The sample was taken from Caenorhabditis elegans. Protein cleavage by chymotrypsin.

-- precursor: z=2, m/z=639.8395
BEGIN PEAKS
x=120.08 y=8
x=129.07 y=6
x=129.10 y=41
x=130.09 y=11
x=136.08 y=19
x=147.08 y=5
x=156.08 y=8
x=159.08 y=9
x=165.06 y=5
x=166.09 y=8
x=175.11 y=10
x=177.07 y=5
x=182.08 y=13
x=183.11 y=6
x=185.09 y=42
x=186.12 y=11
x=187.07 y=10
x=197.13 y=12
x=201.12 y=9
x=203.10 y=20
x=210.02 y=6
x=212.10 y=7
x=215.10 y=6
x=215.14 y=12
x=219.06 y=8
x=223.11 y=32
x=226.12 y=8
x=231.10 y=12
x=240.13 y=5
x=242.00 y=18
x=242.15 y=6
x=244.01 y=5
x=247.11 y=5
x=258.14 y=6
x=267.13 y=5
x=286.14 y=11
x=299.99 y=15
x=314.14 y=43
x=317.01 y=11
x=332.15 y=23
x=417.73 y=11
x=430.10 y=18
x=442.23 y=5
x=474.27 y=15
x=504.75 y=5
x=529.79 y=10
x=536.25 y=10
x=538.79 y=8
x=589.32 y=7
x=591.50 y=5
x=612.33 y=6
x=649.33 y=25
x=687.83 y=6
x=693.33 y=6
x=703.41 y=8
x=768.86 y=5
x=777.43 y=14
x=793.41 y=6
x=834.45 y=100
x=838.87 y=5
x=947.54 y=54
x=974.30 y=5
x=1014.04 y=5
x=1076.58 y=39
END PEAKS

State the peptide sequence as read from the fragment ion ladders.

With a charge of 2+, the precursor at m/z 639.8395 amounts to 1277.664 Da as a neutral molecule.

y series | from C-terminus | start H2O + H+ (19.018):
y? 536.25: +517.23 = an unresolved gap
y? 649.33: +113.08 = L/I
y? 777.43: +128.10 = K
y? 834.45: +57.02 = G
y? 947.54: +113.09 = L/I
y? 1076.58: +129.04 = E
Taking the last y ion from MH+ leaves 202.09 = maybe A + M, or T + T; order not shown

b series, reading in from the N-terminus, initial value a proton (1.007):
b2 203.10: +202.09 = maybe A + M, or T + T; order not shown
b3 332.15: +129.05 = E

Together the steps give {202.09}ELGKL{517.23}, with each open stretch written as its mass. Each L may be isoleucine.

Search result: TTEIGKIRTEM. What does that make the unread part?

- TT: calculated 202.095, observed 202.09
- RTEM: calculated 517.232, observed 517.23
Total: 1277.665 Da calculated, 1277.664 Da from the precursor.

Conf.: secure
Labelled peaks: a2 = 175.11 | b2-H2O = 185.09 | int GK = 186.12 | b2 = 203.10 | int TE = 231.10 | b3-H2O = 314.14 | b3 = 332.15 | y7^2+ = 417.73 | y8^2+ = 474.27 | y9-H2O^2+ = 529.79 | y4 = 536.25 | y9^2+ = 538.79 | y10^2+ = 589.32 | b6-H2O = 612.33 | y5 = 649.33 | y6 = 777.43 | y7 = 834.45 | y8 = 947.54 | y9 = 1076.58